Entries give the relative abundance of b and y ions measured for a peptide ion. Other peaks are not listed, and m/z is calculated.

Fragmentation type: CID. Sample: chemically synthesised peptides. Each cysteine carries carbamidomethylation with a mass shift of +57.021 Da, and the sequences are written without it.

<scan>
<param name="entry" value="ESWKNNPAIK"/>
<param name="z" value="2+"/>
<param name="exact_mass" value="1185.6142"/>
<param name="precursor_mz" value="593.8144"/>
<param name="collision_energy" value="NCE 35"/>
<mzs>260.197 271.668 331.234 392.737 403.161 428.287 428.701 464.220 485.777 520.762 529.293 531.256 542.330 645.299 656.373 759.342 784.468 927.432 970.547 1040.516 1057.579</mzs>
<intensities>10 1 3 12 2 78 19 2 73 4 28 5 100 9 1 6 36 5 4 21 3</intensities>
<assignment>"y2+" "y5++" "y3+" "y7++" "b3+" "y4+" "b7++" "b8++" "y8++" "b9++" "y9++" "b4+" "y5+" "b5+" "y6+" "b6+" "y7+" "b8+" "y8+" "b9+" "y9+"</assignment>
</scan>

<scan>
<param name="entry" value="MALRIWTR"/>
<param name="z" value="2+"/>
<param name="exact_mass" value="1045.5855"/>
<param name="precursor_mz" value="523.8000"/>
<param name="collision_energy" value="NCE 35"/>
<mzs>175.119 203.085 276.167 288.169 316.169 366.219 422.761 436.744 458.280 462.246 472.270 575.330 585.354 731.431 771.433 844.515 872.481</mzs>
<intensities>83 22 15 2 13 7 22 13 20 65 43 100 22 4 50 20 80</intensities>
<assignment>"y1+" "b2+" "y2+" "y4++" "b3+" "y5++" "y6++" "b7++" "y7++" "y3+" "b4+" "y4+" "b5+" "y5+" "b6+" "y6+" "b7+"</assignment>
</scan>

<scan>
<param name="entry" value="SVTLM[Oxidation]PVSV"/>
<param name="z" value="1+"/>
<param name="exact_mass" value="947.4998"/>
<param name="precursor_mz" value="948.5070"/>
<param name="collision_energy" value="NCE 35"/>
<mzs>288.155 304.187 401.239 548.275 645.328 661.359 744.396 762.407 831.428</mzs>
<intensities>1 1 77 100 10 11 66 31 56</intensities>
<assignment>"b3+" "y3+" "y4+" "y5+" "b6+" "y6+" "b7+" "y7+" "b8+"</assignment>
</scan>

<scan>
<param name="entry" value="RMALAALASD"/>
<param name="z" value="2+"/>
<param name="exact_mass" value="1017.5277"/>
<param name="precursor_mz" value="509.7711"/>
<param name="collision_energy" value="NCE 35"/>
<mzs>221.077 292.114 359.186 364.218 399.736 405.198 443.252 472.270 476.235 543.307 547.272 614.344 660.356 727.428 798.465 885.497</mzs>
<intensities>26 17 2 11 58 9 100 6 8 7 5 17 1 46 58 2</intensities>
<assignment>"y2+" "y3+" "b3+" "b7++" "b8++" "y4+" "b9++" "b4+" "y5+" "b5+" "y6+" "b6+" "y7+" "b7+" "b8+" "b9+"</assignment>
</scan>

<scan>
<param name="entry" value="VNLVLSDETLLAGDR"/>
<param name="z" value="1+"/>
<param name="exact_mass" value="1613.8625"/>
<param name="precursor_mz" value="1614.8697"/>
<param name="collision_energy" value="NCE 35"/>
<mzs>531.289 539.355 644.373 741.414 745.420 874.463 971.504 989.490 1076.522 1084.589 1189.606 1197.672 1268.710 1288.674 1401.758 1440.758 1515.801</mzs>
<intensities>2 1 3 2 25 100 5 8 6 4 7 4 3 8 15 2 2</intensities>
<assignment>"y5+" "b5+" "y6+" "b7+" "y7+" "y8+" "b9+" "y9+" "y10+" "b10+" "y11+" "b11+" "b12+" "y12+" "y13+" "b14+" "y14+"</assignment>
</scan>

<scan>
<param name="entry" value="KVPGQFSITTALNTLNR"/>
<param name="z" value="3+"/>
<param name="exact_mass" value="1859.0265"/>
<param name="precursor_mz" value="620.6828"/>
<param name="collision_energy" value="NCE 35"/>
<mzs>175.119 228.171 255.655 289.162 325.223 329.190 365.714 382.245 401.233 402.246 429.248 451.756 479.771 502.280 503.294 510.303 530.295 558.822 565.814 602.338 617.337 657.372 675.872 679.377 729.901 730.421 739.902 744.404 768.412 786.443 801.458 816.939 843.465 857.488 866.473 902.505 958.536 1003.553 1059.583 1116.637 1130.620 1243.704</mzs>
<intensities>1 10 1 36 1 1 3 1 4 29 6 9 21 16 36 9 27 4 99 86 4 6 3 50 31 99 1 6 7 100 30 53 39 29 3 13 9 10 6 7 13 1</intensities>
<assignment>"y1+" "b2+" "b5++" "y2+" "b3+" "b6++" "y6++" "b4+" "y7++" "y3+" "b8++" "y8++" "b9++" "y9++" "y4+" "b5+" "b10++" "y10++" "b11++" "y11++" "y5+" "b6+" "y12++" "b13++" "b14++" "y6+" "y13++" "b7+" "y14++" "b15++" "y7+" "y15++" "b16++" "b8+" "y16++" "y8+" "b9+" "y9+" "b10+" "y10+" "b11+" "b12+"</assignment>
</scan>

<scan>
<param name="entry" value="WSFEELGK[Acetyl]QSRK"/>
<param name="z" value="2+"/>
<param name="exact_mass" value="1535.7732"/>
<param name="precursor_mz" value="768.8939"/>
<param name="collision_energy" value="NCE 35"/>
<mzs>274.119 303.214 373.219 390.246 421.187 429.761 494.283 510.245 518.305 550.230 558.804 574.275 617.791 632.338 675.854 679.272 688.410 695.841 745.432 792.356 849.378 858.516 987.558 1019.483 1116.601 1147.542 1234.574 1263.669 1350.701 1390.675</mzs>
<intensities>4 7 2 17 2 2 7 2 23 11 10 3 15 61 46 9 19 8 100 6 1 72 54 7 31 6 5 17 5 8</intensities>
<assignment>"b2+" "y2+" "y6++" "y3+" "b3+" "y7++" "y8++" "b8++" "y4+" "b4+" "y9++" "b9++" "b10++" "y10++" "y11++" "b5+" "y5+" "b11++" "y6+" "b6+" "b7+" "y7+" "y8+" "b8+" "y9+" "b9+" "b10+" "y10+" "y11+" "b11+"</assignment>
</scan>

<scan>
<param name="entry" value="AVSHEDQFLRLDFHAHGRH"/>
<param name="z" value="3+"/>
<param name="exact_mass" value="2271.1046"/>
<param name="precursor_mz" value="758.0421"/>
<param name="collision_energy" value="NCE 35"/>
<mzs>357.681 369.199 395.204 431.215 488.728 506.258 524.246 545.271 577.295 592.296 623.321 639.273 648.838 679.863 706.352 714.354 767.332 779.886 817.427 848.416 861.423 874.940 883.934 914.400 939.461 952.464 976.450 980.974 1007.991 1027.484 1051.507 1059.025 1089.534 1411.696 1558.765</mzs>
<intensities>3 12 3 45 2 20 8 2 21 9 6 27 2 9 100 17 2 6 55 18 30 47 20 3 56 12 3 5 18 2 58 26 3 20 2</intensities>
<assignment>"y6++" "y3+" "b4+" "y7++" "y8++" "y4+" "b5+" "y9++" "y5+" "b10++" "y10++" "b6+" "b11++" "y11++" "b12++" "y6+" "b7+" "b13++" "y13++" "b14++" "y7+" "y14++" "b15++" "b8+" "y15++" "b16++" "y8+" "b17++" "y16++" "b9+" "y17++" "b18++" "y9+" "b12+" "b13+"</assignment>
</scan>

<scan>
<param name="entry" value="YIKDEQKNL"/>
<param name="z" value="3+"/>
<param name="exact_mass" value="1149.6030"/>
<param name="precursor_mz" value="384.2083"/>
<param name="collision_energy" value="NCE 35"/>
<mzs>132.102 246.145 260.642 277.155 316.174 325.163 373.688 374.240 437.735 453.240 494.277 502.298 510.261 520.277 746.368</mzs>
<intensities>2 1 1 9 2 2 1 4 100 2 49 8 8 1 1</intensities>
<assignment>"y1+" "y2+" "b4++" "b2+" "y5++" "b5++" "y6++" "y3+" "y7++" "b7++" "y8++" "y4+" "b8++" "b4+" "y6+"</assignment>
</scan>

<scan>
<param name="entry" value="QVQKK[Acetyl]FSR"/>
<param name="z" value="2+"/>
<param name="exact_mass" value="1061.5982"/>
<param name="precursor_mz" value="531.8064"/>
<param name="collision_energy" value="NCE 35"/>
<mzs>175.119 228.134 262.151 327.700 354.214 356.193 401.235 409.219 418.243 444.751 467.777 484.288 579.325 654.393 707.420 801.462 835.478 888.494 934.547</mzs>
<intensities>13 12 18 3 12 13 5 96 23 2 22 8 85 5 60 7 100 7 3</intensities>
<assignment>"y1+" "b2+" "y2+" "b5++" "y5++" "b3+" "b6++" "y3+" "y6++" "b7++" "y7++" "b4+" "y4+" "b5+" "y5+" "b6+" "y6+" "b7+" "y7+"</assignment>
</scan>

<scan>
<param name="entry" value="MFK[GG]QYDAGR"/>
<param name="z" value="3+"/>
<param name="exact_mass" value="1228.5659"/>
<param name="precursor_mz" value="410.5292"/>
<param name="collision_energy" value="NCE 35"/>
<mzs>175.119 209.606 232.140 261.131 279.116 291.138 303.178 325.160 355.167 418.204 464.205 476.236 499.724 521.254 528.234 549.770 581.268 649.313 709.326 812.376</mzs>
<intensities>2 3 16 4 25 21 60 34 7 61 49 86 10 14 2 100 43 16 2 1</intensities>
<assignment>"y1+" "y4++" "y2+" "b3++" "b2+" "y5++" "y3+" "b4++" "y6++" "y4+" "b6++" "y7++" "b7++" "b3+" "b8++" "y8++" "y5+" "b4+" "y6+" "b5+"</assignment>
</scan>

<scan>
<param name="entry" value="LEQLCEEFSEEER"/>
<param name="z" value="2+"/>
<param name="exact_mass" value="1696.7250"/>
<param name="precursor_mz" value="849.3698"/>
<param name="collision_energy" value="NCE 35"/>
<mzs>243.134 304.162 371.193 433.204 484.277 562.247 607.735 644.307 649.279 664.277 728.306 773.350 792.828 796.347 902.392 925.390 1049.461 1054.432 1136.493 1214.463 1265.535 1327.547 1394.578 1455.606 1523.621</mzs>
<intensities>2 14 29 21 21 30 3 19 95 2 66 22 7 77 29 62 39 65 11 100 10 45 7 11 8</intensities>
<assignment>"b2+" "y2+" "b3+" "y3+" "b4+" "y4+" "y9++" "b5+" "y5+" "y10++" "y11++" "b6+" "y12++" "y6+" "b7+" "y7+" "b8+" "y8+" "b9+" "y9+" "b10+" "y10+" "b11+" "y11+" "b12+"</assignment>
</scan>

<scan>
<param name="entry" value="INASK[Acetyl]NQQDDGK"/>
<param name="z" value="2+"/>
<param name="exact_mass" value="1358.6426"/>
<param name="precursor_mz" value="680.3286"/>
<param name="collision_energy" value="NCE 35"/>
<mzs>204.134 228.134 299.171 319.161 335.680 386.203 399.709 434.188 463.738 487.731 521.252 531.247 556.309 562.247 566.765 607.276 623.787 670.352 690.305 798.410 804.348 926.469 974.454 1041.496 1061.486 1132.523 1156.523 1213.544 1246.566</mzs>
<intensities>13 27 17 39 9 2 4 17 1 10 10 13 21 35 33 10 55 15 17 7 89 7 48 57 100 64 67 21 6</intensities>
<assignment>"y2+" "b2+" "b3+" "y3+" "b6++" "b4+" "b7++" "y4+" "b8++" "y8++" "b9++" "y9++" "b5+" "y5+" "y10++" "b11++" "y11++" "b6+" "y6+" "b7+" "y7+" "b8+" "y8+" "b9+" "y9+" "y10+" "b10+" "b11+" "y11+"</assignment>
</scan>